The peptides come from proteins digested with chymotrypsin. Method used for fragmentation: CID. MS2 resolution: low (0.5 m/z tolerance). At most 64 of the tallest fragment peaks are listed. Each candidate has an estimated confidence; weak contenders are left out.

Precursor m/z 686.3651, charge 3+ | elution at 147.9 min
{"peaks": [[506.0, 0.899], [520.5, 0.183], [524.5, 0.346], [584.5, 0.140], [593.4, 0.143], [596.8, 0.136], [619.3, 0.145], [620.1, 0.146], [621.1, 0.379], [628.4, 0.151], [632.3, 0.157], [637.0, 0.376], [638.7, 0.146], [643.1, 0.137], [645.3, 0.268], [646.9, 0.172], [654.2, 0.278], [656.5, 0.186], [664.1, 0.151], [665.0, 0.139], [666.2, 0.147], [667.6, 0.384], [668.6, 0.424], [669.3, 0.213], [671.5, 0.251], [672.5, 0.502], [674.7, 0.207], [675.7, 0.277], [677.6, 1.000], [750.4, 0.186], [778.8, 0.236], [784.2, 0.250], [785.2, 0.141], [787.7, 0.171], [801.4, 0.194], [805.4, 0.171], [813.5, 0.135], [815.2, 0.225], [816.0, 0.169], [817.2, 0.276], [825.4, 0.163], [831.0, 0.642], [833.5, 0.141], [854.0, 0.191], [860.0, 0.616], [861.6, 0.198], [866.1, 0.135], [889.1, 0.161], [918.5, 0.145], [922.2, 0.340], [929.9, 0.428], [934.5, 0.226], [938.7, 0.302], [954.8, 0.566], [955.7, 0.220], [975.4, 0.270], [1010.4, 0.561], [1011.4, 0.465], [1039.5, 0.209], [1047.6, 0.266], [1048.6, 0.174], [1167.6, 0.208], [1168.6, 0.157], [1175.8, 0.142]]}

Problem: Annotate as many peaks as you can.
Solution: 1010.4 [y8], 506.0 [y8 2+], 667.6 [y11 2+ +PII], 815.2 [y14 2+ +PPT], 922.2 [y16 2+ +IT], 934.5 [b9], 1047.6 [b10 +I], 524.5 [b10 2+], 861.6 [b16 2+], 954.8 [b17 2+ +W], 1048.6 [b10 13C]

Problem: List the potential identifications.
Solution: TIITPPTPIIPDDHPLWM
Certainty: secure, 99%

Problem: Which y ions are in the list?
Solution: y8, y11, y14 and y16.